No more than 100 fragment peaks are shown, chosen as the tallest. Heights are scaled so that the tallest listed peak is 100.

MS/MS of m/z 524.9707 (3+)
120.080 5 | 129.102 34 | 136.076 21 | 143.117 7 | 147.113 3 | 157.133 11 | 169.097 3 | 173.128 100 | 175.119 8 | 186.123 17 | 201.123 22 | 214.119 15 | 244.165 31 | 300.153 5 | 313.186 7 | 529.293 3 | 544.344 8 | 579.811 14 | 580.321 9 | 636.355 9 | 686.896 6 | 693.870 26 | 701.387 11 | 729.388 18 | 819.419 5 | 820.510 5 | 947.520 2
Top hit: TVNVVLKDIAFEPK [highly likely]
Elemental formula: C73H121N17O21
Calculated monoisotopic mass: 1571.8923 Da
Matched intensity: 62%
Bond coverage: 5 of 13
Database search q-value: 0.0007
Organism: Pseudomonas putida
Measured neutral mass: 1571.890 Da
Labelled peaks: 120.080 -> Imm-F, 129.102 -> y1-H2O, 147.113 -> y1, 173.128 -> a2, 186.123 -> VN-CO internal, 201.123 -> b2, 214.119 -> VN internal, 244.165 -> y2, 300.153 -> DIA internal, 313.186 -> VNV internal, 686.896 -> y12^2, 819.419 -> y7, 947.520 -> y8

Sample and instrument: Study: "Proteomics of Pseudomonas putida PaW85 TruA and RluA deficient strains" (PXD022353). The biological source of the sample is Pseudomonas putida KT2440. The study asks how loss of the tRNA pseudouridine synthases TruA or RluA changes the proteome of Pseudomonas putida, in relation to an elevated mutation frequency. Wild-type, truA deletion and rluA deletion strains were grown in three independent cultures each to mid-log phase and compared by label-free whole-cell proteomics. The sample: strain: PaW85 (KT2440 isogenic); material: whole cells; genotype: rluA deletion; medium: M9 glucose + casamino acids; time: mid-log phase. Enzymatic digestion was performed using trypsin. Source instrument: LTQ Orbitrap XL.